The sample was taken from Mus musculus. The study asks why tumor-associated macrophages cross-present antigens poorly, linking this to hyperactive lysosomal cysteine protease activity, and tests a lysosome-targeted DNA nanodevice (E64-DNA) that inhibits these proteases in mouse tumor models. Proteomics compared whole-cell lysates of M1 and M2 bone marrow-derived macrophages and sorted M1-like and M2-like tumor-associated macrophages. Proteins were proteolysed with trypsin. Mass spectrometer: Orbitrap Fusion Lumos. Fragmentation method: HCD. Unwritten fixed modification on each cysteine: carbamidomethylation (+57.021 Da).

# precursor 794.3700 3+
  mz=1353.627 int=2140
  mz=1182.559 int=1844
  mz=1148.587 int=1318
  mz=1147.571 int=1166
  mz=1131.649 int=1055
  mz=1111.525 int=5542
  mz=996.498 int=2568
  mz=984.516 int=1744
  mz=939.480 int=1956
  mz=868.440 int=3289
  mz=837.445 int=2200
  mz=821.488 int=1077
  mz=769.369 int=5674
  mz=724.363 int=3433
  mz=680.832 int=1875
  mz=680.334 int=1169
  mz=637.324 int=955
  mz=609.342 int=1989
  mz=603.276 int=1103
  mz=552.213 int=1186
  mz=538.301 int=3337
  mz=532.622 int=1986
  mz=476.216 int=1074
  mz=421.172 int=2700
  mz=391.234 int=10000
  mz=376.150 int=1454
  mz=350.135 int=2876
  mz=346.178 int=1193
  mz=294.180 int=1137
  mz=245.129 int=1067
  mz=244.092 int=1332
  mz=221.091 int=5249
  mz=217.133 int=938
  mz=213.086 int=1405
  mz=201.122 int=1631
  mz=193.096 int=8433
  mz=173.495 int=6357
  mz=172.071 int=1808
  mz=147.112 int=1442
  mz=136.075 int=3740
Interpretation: GYEAMYSLLGNAN(deam)GAVCAFPFK
Match confidence: 0.99
Modified residues: deamidation on N13; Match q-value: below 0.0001; From protein: Macrophage mannose receptor 1 (Mrc1, Q61830); Taxon: Mus musculus; Precursor neutral mass: 2380.088 Da
Peak labels:
  mz=1353.627 int=2140 (y13+)
  mz=1182.559 int=1844 (y11+)
  mz=1148.587 int=1318 (?)
  mz=1147.571 int=1166 (?)
  mz=1131.649 int=1055 (?)
  mz=1111.525 int=5542 (y10+)
  mz=996.498 int=2568 (y9+)
  mz=984.516 int=1744 (?)
  mz=939.480 int=1956 (y8+)
  mz=868.440 int=3289 (y7+)
  mz=837.445 int=2200 (?)
  mz=821.488 int=1077 (?)
  mz=769.369 int=5674 (y6+)
  mz=724.363 int=3433 (?)
  mz=680.832 int=1875 (?)
  mz=680.334 int=1169 (?)
  mz=637.324 int=955 (?)
  mz=609.342 int=1989 (y5+)
  mz=603.276 int=1103 (?)
  mz=552.213 int=1186 (b5+)
  mz=538.301 int=3337 (y4+)
  mz=532.622 int=1986 (?)
  mz=476.216 int=1074 (?)
  mz=421.172 int=2700 (b4+)
  mz=391.234 int=10000 (y3+)
  mz=376.150 int=1454 (?)
  mz=350.135 int=2876 (b3+)
  mz=346.178 int=1193 (?)
  mz=294.180 int=1137 (y2+)
  mz=245.129 int=1067 (internal FP)
  mz=244.092 int=1332 (internal AN(deam)G)
  mz=221.091 int=5249 (b2+)
  mz=217.133 int=938 (internal FP-CO)
  mz=213.086 int=1405 (?)
  mz=201.122 int=1631 (internal SL)
  mz=193.096 int=8433 (a2+)
  mz=173.495 int=6357 (?)
  mz=172.071 int=1808 (internal GN)
  mz=147.112 int=1442 (y1+)
  mz=136.075 int=3740 (imm. Y)